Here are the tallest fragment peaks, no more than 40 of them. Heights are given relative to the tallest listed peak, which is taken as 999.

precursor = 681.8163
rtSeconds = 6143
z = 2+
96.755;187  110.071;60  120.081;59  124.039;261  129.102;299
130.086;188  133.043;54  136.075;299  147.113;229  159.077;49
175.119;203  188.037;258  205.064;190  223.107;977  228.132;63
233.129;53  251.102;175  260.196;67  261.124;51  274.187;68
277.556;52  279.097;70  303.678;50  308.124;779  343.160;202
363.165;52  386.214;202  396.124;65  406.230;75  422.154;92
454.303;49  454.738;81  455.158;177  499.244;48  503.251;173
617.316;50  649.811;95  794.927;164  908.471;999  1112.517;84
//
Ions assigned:
y1-H2O	129.102
y1-NH3	130.086
Y immonium	136.075
y1	147.113
internal-SA	159.077
internal-GM(+15.99)	205.064
a2	223.107
internal-PY-CO	233.129
b2	251.102
internal-PY	261.124
b3	308.124
y4	406.230
y8²⁺	454.738
b4	455.158
internal-PYIE	503.251
prec-CH4SO²⁺	649.811
y8	908.471
y10	1112.517
Best hit: SYGM(+15.99)PYIETSAK (90%)
Mods: oxidation on M4; Elemental formula: C60H91N13O21S; Calculated mass: 1361.6173 Da; Intensity explained: 68%; Bonds covered: 5 of 11; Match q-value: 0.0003; Precursor neutral mass: 1361.618 Da

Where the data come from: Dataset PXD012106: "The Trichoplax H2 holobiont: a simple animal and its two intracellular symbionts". Species: Trichoplax sp. H2. Conditions of this sample: material: whole animals. The proteins underwent trypsin digestion. Fragmentation was carried out by HCD, with Q Exactive as the instrument.